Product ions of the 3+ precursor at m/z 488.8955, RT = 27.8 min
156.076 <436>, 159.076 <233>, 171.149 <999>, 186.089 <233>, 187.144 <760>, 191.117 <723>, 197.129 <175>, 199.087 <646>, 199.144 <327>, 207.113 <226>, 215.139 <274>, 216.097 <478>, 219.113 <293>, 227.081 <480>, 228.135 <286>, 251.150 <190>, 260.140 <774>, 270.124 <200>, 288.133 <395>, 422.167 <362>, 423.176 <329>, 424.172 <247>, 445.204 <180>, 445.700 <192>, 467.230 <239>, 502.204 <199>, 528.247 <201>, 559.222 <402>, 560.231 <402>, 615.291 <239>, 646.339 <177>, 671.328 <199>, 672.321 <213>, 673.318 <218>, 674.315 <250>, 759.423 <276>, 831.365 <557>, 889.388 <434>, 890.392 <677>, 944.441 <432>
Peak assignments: 502.204 y(4), 615.291 y(5) +L, 831.365 y(7) +SE, 944.441 y(8) +L, 159.076 b(2) +GT, 528.247 y(9)-NH3²⁺, 288.133 b(3)-H2O
Plausible peptides:
1. GTFSQLSELHCDK, 0.85
Mods: none; Elemental formula: C62H97N17O22S; Share of listed intensity explained: 15%; Neutral mass: 1463.665 Da; Stretches of unproven order: G1-T2, F3-Q5, S7-E8, H10-K13

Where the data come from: Digestion was done with trypsin. Fragmentation type: HCD.